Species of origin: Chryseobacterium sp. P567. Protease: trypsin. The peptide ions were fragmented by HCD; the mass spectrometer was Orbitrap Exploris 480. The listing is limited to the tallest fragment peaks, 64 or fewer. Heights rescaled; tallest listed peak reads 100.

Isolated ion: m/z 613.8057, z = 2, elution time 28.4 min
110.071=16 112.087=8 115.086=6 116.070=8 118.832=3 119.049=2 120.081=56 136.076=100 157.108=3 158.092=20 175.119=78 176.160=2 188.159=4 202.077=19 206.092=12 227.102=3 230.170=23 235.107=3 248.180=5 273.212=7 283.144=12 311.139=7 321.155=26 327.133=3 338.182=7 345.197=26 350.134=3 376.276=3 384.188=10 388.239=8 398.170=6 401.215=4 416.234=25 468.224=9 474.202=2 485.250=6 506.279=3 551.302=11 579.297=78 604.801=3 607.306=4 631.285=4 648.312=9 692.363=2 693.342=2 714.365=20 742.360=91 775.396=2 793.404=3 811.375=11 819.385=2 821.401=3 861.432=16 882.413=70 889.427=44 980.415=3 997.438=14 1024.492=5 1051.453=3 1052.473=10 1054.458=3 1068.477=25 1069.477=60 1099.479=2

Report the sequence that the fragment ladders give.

Precursor neutral mass is 1225.597 Da (m/z 613.8057, charge state 2+).

Here is the y series, read from the C-terminus and starting from water plus a proton (19.018):
y1 175.119: +156.101 = R
y2 338.182: +163.063 = Y
y3 485.250: +147.068 = F
y4 648.312: +163.062 = Y
y5 811.375: +163.063 = Y
y6 882.413: +71.038 = A
Going from the last y ion to the whole peptide (MH+): 344.19 = D with the terminal +229.16

The b series goes from the N-terminus, and its starting value is a proton (1.007):
b1 345.197: +344.190 = D with the terminal +229.16
b2 416.234: +71.037 = A
b3 579.297: +163.063 = Y
b4 742.360: +163.063 = Y
b5 889.427: +147.067 = F
How far from the last b ion to MH+ minus water? 319.17 = a gap consistent with R + Y

The peptide in the match is (+229.16)-DAYYFYR, at 1225.597 Da by calculation.

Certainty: confident
Peak identities: [(136.076, "Imm-Y"), (742.360, "b4"), (175.119, "y1"), (579.297, "b3"), (882.413, "y6"), (120.081, "Imm-F"), (889.427, "b5"), (345.197, "b1"), (321.155, "y2-NH3"), (416.234, "b2"), (230.170, "whole tag"), (158.092, "y1-NH3"), (714.365, "a4"), (861.432, "a5"), (283.144, "YF-CO internal"), (551.302, "a3"), (811.375, "y5"), (468.224, "y3-NH3"), (648.312, "y4"), (112.087, "Imm-R-NH3"), (388.239, "a2"), (311.139, "YF internal"), (338.182, "y2"), (398.170, "AYY internal"), (485.250, "y3"), (631.285, "y4-NH3"), (235.107, "AY internal"), (604.801, "parent-H2O^2+"), (157.108, "y1-H2O"), (327.133, "YY internal"), (474.202, "YYF internal")]